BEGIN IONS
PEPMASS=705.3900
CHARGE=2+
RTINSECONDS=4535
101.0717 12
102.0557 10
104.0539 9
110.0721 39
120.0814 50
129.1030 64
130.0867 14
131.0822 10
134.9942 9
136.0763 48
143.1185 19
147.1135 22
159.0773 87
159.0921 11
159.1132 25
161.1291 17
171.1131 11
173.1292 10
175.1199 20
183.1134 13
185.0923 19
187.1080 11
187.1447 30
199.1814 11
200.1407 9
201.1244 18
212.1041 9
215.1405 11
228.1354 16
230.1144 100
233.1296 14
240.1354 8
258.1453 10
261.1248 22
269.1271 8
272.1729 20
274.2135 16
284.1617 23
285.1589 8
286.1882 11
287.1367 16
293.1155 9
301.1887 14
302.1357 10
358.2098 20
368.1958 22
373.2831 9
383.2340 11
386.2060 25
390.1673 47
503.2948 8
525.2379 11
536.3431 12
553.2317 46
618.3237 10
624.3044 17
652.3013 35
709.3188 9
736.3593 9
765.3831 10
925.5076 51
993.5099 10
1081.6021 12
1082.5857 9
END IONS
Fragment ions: none made
Putative peptide: unidentified

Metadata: Species listed for the study: Candidatus Kuenenia stuttgartensis and Candidatus Brocadia sapporoensis. Conditions of this sample: material: enrichment culture biomass. Enzymatic digestion was performed using trypsin. Acquisition details: instrument Q Exactive, fragmentation HCD.